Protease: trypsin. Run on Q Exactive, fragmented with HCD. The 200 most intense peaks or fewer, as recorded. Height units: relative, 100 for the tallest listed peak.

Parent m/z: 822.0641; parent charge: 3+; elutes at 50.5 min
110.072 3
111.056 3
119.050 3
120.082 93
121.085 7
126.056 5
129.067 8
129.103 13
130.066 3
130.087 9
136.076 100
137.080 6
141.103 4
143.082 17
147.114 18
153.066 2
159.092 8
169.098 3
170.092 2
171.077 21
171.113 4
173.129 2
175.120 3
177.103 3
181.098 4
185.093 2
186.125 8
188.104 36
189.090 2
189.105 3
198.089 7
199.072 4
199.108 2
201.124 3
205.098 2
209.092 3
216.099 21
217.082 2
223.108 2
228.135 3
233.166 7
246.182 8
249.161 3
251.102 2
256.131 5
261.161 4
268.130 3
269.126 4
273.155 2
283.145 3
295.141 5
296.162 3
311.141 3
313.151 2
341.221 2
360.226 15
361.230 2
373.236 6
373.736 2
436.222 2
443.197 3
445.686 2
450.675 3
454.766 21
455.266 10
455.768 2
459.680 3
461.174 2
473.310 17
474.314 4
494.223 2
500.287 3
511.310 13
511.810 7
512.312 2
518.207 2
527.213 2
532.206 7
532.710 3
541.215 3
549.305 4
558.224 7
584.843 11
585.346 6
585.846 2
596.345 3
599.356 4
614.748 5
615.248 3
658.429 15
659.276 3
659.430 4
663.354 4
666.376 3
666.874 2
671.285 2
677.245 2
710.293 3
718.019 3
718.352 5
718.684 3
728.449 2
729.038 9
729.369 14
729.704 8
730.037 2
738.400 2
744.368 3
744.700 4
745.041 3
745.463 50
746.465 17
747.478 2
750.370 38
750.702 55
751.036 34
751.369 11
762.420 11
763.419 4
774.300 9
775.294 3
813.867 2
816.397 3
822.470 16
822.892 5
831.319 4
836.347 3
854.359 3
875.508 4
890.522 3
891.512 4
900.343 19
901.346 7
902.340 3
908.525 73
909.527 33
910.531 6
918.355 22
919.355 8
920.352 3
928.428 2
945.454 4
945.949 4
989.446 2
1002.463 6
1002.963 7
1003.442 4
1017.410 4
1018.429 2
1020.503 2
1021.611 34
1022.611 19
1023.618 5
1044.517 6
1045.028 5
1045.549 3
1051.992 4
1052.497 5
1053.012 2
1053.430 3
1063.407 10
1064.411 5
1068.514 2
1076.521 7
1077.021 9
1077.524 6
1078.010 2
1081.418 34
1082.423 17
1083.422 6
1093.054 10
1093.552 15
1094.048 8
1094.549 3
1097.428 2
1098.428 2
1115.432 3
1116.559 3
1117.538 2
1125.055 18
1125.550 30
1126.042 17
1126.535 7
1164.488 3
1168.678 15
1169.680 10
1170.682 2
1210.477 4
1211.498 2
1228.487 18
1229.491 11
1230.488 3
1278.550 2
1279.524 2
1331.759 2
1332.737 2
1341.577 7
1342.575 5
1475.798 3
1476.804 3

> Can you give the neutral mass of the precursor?
The calculation (m/z − 1.00728) × 3 returns 2463.170 Da.

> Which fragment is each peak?
147.114 [y1], 246.182 [y2], 360.226 [y3], 473.310 [y4], 658.429 [y5], 745.463 [y6], 373.236 [y6(2+)], 908.525 [y7], 454.766 [y7(2+)], 1021.611 [y8], 511.310 [y8(2+)], 1168.678 [y9], 584.843 [y9(2+)], 666.376 [y10(2+)], 1475.798 [y12], 738.400 [y12(2+)], 1076.521 [y18(2+)], 718.019 [y18(3+)], 1125.055 [y19(2+)], 750.370 [y19(3+)], 216.099 [b2], 313.151 [b3], 129.103 [y1-H2O], 130.087 [y1-NH3], 890.522 [y7-H2O], 1044.517 [y18-CH4SO(2+)], 1093.054 [y19-CH4SO(2+)], 198.089 [b2-H2O], 199.072 [b2-NH3], 295.141 [b3-H2O], 494.223 [b5-NH3], 1115.432 [b11-H2O], 188.104 [a2], 816.397 [p-NH3(3+)], 171.113 [TP-CO internal], 181.098 [TP-H2O internal], 199.108 [TP internal], 217.082 [DT internal], 223.108 [SY-CO internal], 228.135 [LN internal], 233.166 [FL-CO internal], 251.102 [SY internal], 261.161 [FL internal], 273.155 [SK(+57.02) internal], 283.145 [YF-CO internal], 296.162 [TPP internal], 311.141 [YF internal], 436.222 [YSK(+57.02) internal], 443.197 [PPTM(+15.99) internal], 461.174 [PTM(+15.99)D internal], 500.287 [SK(+57.02)LN internal], 549.305 [LYSK(+57.02) internal], 558.224 [PPTM(+15.99)D internal], 659.276 [PPTM(+15.99)DT internal], 677.245 [PTM(+15.99)DTD internal], 120.082 [F immonium], 136.076 [Y immonium], 121.085 [F immonium M+1], 137.080 [Y immonium M+1], 361.230 [y3 M+1], 373.736 [y6(2+) M+1], 455.266 [y7(2+) M+1], 455.768 [y7(2+) M+2], 474.314 [y4 M+1], 511.810 [y8(2+) M+1], 512.312 [y8(2+) M+2], 585.346 [y9(2+) M+1], 585.846 [y9(2+) M+2], 659.430 [y5 M+1], 666.874 [y10(2+) M+1], 718.352 [y18(3+) M+1], 718.684 [y18(3+) M+2], 746.465 [y6 M+1], 750.702 [y19(3+) M+1], 751.036 [y19(3+) M+2], 751.369 [y19(3+) M+3], 909.527 [y7 M+1], 910.531 [y7 M+2], 1022.611 [y8 M+1], 1023.618 [y8 M+2], 1045.028 [y18-CH4SO(2+) M+1], 1077.021 [y18(2+) M+1], 1077.524 [y18(2+) M+2], 1093.552 [y19-CH4SO(2+) M+1], 1094.048 [y19-CH4SO(2+) M+2], 1094.549 [y19-CH4SO(2+) M+3], 1125.550 [y19(2+) M+1], 1126.042 [y19(2+) M+2], 1126.535 [y19(2+) M+3], 1169.680 [y9 M+1], 1170.682 [y9 M+2], 1476.804 [y12 M+1]

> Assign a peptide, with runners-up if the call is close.
NTPPTM(+15.99)DTDGSYFLYSK(+57.02)LNVK (prob. 85%) / NTPP(+15.99)TMDTDGSYFLYSK(+57.02)LNVK (prob. 5%)